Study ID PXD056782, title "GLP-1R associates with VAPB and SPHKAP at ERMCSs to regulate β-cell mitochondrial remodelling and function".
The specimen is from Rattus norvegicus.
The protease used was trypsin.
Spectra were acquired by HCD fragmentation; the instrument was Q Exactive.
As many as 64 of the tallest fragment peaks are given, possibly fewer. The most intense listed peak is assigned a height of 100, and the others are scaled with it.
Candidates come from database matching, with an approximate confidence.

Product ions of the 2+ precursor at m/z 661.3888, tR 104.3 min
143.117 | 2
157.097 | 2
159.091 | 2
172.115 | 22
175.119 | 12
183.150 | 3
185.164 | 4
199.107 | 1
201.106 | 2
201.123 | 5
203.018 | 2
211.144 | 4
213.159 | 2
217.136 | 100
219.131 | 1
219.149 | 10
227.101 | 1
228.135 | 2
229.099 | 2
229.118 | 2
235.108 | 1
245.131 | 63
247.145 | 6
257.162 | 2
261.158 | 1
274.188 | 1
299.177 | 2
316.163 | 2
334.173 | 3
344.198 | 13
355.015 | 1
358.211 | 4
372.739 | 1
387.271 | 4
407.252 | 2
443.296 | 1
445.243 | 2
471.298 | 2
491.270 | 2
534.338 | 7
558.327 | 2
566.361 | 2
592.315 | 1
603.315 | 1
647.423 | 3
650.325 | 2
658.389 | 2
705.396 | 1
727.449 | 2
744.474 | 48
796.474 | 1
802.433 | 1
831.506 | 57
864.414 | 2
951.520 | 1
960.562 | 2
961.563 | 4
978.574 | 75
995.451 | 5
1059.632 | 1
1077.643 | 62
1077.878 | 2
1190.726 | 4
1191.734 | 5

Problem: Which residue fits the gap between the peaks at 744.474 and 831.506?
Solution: A gap of 87.032 fits serine (S), residue mass 87.032.

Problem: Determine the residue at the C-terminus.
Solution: Arginine (R).

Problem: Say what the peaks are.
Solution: y1 at 175.119, y2 at 274.188, y3 at 387.271, y4 at 534.338, y5 at 647.423, y6 at 744.474, y6++ at 372.739, y7 at 831.506, y8 at 978.574, y9 at 1077.643, y10 at 1190.726, b2 at 245.131, b3 at 344.198, b4 at 491.270, y2-NH3 at 257.162, y6-NH3 at 727.449, y7-H2O++ at 407.252, y8-H2O at 960.562, y9-H2O at 1059.632, a2 at 217.136, internal PL-CO at 183.150, internal IV-CO at 185.164, internal PL at 211.144, internal IV at 213.159, internal VF-CO at 219.149, internal FS at 235.108, internal VF at 247.145, internal LF at 261.158, internal VFS-H2O at 316.163, internal VFS at 334.173, internal PLF at 358.211, internal FSPL at 445.243, internal PLFI at 471.298, y10 M+1 at 1191.734

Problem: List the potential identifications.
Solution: MIVFSPLFIVR, 99%